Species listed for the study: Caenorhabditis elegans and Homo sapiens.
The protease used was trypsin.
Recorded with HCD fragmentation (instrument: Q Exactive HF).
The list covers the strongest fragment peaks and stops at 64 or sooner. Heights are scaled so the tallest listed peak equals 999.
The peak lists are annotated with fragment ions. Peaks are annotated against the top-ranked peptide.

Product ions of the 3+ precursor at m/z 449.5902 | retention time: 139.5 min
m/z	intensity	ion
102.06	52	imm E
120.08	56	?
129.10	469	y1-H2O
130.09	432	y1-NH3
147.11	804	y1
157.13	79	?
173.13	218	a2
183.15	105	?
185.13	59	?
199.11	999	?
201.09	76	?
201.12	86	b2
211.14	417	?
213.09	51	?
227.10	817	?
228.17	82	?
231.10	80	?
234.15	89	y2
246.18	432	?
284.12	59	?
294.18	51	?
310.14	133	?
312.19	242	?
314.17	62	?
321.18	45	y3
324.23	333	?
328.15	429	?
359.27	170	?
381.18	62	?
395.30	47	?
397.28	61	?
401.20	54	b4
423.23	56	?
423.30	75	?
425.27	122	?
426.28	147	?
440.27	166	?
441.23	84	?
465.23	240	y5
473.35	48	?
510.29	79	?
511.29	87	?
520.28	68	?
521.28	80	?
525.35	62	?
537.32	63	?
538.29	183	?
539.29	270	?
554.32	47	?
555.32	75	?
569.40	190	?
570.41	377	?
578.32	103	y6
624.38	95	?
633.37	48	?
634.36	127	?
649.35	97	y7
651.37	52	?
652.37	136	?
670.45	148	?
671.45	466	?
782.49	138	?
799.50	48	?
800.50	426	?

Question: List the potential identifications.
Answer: SLAEIALAIGSSSK (99%)